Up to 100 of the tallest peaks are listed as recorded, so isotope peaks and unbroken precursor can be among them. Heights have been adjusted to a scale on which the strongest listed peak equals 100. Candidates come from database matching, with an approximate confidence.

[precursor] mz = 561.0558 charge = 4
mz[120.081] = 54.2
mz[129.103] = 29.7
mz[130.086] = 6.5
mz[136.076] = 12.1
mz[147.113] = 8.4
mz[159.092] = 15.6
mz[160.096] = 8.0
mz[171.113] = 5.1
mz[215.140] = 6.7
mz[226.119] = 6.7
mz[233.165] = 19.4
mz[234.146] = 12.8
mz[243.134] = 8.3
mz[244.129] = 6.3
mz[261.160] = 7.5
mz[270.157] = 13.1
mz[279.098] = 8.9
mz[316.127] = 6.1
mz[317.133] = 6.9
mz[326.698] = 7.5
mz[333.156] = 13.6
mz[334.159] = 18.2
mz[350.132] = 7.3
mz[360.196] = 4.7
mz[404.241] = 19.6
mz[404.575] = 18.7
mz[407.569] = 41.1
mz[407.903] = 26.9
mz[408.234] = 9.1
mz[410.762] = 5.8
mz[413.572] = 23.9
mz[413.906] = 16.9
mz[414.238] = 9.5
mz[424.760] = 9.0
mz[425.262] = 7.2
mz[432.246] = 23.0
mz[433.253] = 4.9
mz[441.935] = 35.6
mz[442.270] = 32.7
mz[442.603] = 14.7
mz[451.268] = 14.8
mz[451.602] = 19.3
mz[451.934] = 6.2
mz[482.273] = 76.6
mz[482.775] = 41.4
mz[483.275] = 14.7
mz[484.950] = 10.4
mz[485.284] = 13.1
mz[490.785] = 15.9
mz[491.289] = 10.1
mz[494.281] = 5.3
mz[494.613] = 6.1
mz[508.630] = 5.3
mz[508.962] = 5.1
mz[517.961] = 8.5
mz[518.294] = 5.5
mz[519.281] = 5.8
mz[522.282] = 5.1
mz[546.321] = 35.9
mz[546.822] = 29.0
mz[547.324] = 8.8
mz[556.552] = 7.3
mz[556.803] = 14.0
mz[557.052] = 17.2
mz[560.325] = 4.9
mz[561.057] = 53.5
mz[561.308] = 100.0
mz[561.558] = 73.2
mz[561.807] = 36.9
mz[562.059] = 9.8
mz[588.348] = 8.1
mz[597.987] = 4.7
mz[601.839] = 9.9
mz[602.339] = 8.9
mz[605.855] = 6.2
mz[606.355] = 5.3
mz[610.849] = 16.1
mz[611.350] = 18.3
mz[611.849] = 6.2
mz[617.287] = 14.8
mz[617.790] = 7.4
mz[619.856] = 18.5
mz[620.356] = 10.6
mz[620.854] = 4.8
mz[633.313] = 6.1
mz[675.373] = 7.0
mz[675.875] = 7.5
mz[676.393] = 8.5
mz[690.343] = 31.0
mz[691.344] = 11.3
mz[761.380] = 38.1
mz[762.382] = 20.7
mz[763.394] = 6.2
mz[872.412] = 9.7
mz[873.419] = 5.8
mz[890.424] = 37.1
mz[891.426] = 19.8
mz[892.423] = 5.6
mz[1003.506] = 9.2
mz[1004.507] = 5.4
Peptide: RRPEIPVDKFIEAGNSPTSK
Conf.: firm, 99%
Modifications: none | Chemical formula: C98H161N29O31 | Cleavages seen: 13 of 19 | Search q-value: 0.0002 | Neutral mass: 2240.194 Da
Fragment assignments: 120.081 is imm. F; 129.103 is y1-H2O; 130.086 is y1-NH3; 147.113 is y1; 215.140 is internal EI-CO; 233.165 is internal FI-CO; 234.146 is y2; 243.134 is internal EI; 244.129 is internal DK; 261.160 is internal FI; 270.157 is b4++; 326.698 is b5++; 413.572 is b10+++; 413.906 is b10+++ M+1; 414.238 is y4-H2O; 424.760 is b7++; 425.262 is b7++ M+1; 432.246 is y4; 433.253 is y4 M+1; 451.268 is b11+++; 451.602 is b11+++ M+1; 451.934 is b11+++ M+2; 482.273 is b8++; 482.775 is b8++ M+1; 483.275 is b8++ M+2; 494.281 is b12+++; 494.613 is b12+++ M+1; 517.961 is b13+++; 518.294 is b13+++ M+1; 519.281 is y5; 522.282 is b4-NH3; 546.321 is b9++; 546.822 is b9++ M+1; 547.324 is b9++ M+2; 556.552 is p-H2O++++; 556.803 is p-NH3++++; 557.052 is p-NH3++++ M+1; 561.057 is p++++; 561.308 is p++++ M+1; 561.558 is p++++ M+2; 561.807 is p++++ M+3; 610.849 is b10-H2O++; 611.350 is b10-H2O++ M+1; 611.849 is b10-H2O++ M+2; 619.856 is b10++; 620.356 is b10++ M+1; 620.854 is b10++ M+2; 676.393 is b11++; 690.343 is y7; 691.344 is y7 M+1; 761.380 is y8; 762.382 is y8 M+1; 872.412 is y9-H2O; 873.419 is y9-H2O M+1; 890.424 is y9; 891.426 is y9 M+1; 892.423 is y9 M+2; 1003.506 is y10; 1004.507 is y10 M+1

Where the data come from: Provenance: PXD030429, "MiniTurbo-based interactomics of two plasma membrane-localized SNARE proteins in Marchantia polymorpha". Derived from Marchantia polymorpha. Enzyme used for proteolysis: trypsin. MS/MS on Q Exactive, fragmentation by HCD.